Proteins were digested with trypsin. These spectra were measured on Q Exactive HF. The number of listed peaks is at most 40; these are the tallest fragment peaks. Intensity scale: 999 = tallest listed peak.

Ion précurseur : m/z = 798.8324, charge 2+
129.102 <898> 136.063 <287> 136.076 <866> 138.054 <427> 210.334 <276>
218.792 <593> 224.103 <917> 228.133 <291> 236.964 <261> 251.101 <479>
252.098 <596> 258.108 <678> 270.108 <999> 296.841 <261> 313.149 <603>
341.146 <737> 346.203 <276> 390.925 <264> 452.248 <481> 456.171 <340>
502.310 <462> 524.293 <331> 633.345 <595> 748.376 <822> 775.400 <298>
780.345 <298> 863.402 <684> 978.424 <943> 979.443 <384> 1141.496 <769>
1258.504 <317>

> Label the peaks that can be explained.
y4: 502.31
y5 +M: 633.35
y6 +D: 748.38
y7 +D: 863.40
y8 +D: 978.42
y9 +Y: 1141.50
b3 +(pyro)-QSA: 270.11
b4 +A: 341.15
b5 +D: 456.17
y1-H2O: 129.10
b3-H2O: 252.10
a4: 313.15
int. AAD: 258.11
imm(Y): 136.08

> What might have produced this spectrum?
1. (pyro)-QSAADYDDDMQRAK [99%]

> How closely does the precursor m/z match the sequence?
The mass error is -1.2 ppm, as the calculated m/z is 798.8334.

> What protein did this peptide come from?
Glucan endo-1,3-alpha-glucosidase agn1 (IFM53868_01920, A0ABQ1A9G6, Aspergillus udagawae), residues 56 to 69; the same sequence is also encoded elsewhere (other genes: 5).

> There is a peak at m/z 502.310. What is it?
mz=502.310; ion=y4; description=the last 4 residues (QRAK), charge 1+